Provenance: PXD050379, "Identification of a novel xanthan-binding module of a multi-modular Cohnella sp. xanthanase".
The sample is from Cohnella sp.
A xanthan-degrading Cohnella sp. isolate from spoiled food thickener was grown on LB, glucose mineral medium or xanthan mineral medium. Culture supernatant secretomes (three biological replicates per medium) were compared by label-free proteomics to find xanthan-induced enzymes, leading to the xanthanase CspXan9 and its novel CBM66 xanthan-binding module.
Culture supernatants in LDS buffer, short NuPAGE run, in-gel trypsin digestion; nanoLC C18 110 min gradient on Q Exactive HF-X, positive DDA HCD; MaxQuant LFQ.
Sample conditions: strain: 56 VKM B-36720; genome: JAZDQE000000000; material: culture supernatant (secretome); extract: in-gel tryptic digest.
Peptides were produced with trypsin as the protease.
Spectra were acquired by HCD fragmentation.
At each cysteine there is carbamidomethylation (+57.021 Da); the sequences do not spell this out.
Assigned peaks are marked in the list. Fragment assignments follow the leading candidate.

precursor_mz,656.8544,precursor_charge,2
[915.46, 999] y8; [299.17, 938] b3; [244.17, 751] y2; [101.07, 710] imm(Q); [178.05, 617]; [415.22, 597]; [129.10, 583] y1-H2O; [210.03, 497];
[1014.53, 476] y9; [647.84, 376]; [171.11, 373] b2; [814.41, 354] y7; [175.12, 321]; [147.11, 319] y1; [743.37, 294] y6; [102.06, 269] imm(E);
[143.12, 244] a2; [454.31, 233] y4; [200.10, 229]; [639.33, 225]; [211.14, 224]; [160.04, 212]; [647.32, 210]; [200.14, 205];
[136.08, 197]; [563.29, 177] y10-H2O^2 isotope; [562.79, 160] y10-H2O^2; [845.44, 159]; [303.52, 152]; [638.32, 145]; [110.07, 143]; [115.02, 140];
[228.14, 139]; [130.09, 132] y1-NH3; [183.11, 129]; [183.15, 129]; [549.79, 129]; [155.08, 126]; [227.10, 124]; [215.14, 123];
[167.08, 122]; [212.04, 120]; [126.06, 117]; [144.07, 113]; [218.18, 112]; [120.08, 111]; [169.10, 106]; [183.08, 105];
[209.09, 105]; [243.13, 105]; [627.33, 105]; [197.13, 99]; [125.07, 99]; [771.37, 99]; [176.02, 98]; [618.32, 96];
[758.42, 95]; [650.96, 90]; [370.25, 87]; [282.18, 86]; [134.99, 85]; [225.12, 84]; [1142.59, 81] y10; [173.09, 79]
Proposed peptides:
* VAQVTACEPIPK	99%
Chemical formula: C57H97N15O18S; Monoisotopic mass: 1311.6857 Da; Matched intensity: 47%; Protein: Methionine--tRNA ligase (metG, A0ABT6TER2)